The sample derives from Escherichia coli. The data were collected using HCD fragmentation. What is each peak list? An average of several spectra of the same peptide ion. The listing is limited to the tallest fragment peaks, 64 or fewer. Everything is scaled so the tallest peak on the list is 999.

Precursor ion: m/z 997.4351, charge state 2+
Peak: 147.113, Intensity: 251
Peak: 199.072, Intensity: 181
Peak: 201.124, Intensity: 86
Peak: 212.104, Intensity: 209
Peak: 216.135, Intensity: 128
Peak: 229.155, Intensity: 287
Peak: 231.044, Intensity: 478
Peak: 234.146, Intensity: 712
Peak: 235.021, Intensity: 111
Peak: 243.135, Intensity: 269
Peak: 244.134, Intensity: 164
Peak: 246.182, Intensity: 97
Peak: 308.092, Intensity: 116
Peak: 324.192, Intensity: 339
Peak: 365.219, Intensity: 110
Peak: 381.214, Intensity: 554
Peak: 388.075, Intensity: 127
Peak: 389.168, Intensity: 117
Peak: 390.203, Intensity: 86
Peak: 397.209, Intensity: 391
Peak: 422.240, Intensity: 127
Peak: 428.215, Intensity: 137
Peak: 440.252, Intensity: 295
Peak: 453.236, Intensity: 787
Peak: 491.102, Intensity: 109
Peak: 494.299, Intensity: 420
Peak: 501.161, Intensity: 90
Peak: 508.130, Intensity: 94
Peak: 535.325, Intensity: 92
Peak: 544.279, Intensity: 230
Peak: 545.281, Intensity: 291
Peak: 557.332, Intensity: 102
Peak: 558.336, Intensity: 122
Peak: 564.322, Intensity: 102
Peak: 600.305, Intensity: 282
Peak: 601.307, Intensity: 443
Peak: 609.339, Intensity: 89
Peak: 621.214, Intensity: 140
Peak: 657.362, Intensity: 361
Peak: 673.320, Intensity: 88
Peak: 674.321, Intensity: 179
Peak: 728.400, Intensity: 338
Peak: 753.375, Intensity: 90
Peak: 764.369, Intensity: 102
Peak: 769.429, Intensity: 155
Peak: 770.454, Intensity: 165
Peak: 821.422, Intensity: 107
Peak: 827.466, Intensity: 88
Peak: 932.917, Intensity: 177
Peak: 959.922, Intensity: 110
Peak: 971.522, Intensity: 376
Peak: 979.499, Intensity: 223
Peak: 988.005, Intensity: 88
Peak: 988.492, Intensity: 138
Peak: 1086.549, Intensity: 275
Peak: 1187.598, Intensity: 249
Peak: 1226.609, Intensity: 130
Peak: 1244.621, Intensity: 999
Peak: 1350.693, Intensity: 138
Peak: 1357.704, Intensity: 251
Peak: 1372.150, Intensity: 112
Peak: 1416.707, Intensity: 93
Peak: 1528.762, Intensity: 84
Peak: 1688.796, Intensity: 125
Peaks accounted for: {"y1": 147.113, "y2-H2O": 216.135, "y2": 234.146, "internal GSV": 244.134, "y3": 381.214, "y4": 494.299, "y5": 657.362, "y6": 728.400, "y7": 827.466, "y9": 971.522, "y10": 1086.549, "y11": 1187.598, "y12-H2O": 1226.609, "y12": 1244.621, "y13": 1357.704, "y15": 1528.762}
Peptide call: C[Glutathione]GGNLGTDGSVAYLFSK, 0.99
Formula: C83H128N22O31S2; Monoisotopic mass: 1992.8557 Da; Matched intensity: 38%; Bond coverage: 13 of 16; Residues the ladder does not order: C1-G2, G3-N4, G9-S10